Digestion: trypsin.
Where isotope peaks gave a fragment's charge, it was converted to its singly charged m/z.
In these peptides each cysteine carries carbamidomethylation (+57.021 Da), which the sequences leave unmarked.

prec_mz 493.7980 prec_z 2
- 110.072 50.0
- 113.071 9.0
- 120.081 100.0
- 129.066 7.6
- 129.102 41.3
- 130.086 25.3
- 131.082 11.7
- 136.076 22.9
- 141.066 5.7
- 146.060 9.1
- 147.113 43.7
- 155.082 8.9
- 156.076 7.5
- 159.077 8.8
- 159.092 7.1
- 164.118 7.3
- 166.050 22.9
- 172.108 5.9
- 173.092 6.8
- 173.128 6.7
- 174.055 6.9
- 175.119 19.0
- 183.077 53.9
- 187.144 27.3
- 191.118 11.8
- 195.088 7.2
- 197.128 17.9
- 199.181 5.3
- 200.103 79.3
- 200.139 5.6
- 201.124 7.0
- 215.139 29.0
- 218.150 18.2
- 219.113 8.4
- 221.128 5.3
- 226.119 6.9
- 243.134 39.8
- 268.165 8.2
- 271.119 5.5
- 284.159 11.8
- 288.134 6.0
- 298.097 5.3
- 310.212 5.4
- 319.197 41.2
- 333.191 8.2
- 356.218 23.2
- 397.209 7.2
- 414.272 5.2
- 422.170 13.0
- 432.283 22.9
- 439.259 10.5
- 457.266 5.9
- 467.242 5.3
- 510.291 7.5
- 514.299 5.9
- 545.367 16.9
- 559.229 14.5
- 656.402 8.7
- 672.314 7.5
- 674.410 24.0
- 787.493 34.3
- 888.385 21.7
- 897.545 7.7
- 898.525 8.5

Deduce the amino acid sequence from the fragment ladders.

With a charge of 2+, the precursor at m/z 493.7980 amounts to 985.581 Da as a neutral molecule.

y series | from C-terminus | start H2O + H+ (19.018):
y1 147.113: +128.095 = K
y2 218.150: +71.037 = A
y3 319.197: +101.047 = T
y4 432.283: +113.086 = L/I
y5 545.367: +113.084 = L/I
y6 674.410: +129.043 = E
y7 787.493: +113.083 = L/I
Spacing between the final y ion and MH+: 199.10 = possibly A + Q

So far the sequence reads <199.10>LELLTAK, with masses in place of the unread parts. Each L may be isoleucine.

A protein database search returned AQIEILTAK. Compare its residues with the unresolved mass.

AQ weighs 199.096, for the gap of 199.10.
Calculated mass 985.581 Da; observed 985.581 Da.

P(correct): 0.99
Fragment annotation: 129.102 = y1-H2O, 130.086 = y1-NH3, 147.113 = y1, 172.108 = a2, 183.077 = b2-NH3, 200.103 = b2, 200.139 = y2-H2O, 201.124 = y2-NH3, 218.150 = y2, 319.197 = y3, 356.218 = IEI internal, 414.272 = y4-H2O, 432.283 = y4, 457.266 = EILT internal, 545.367 = y5, 656.402 = y6-H2O, 674.410 = y6, 787.493 = y7, 897.545 = y8-H2O, 898.525 = y8-NH3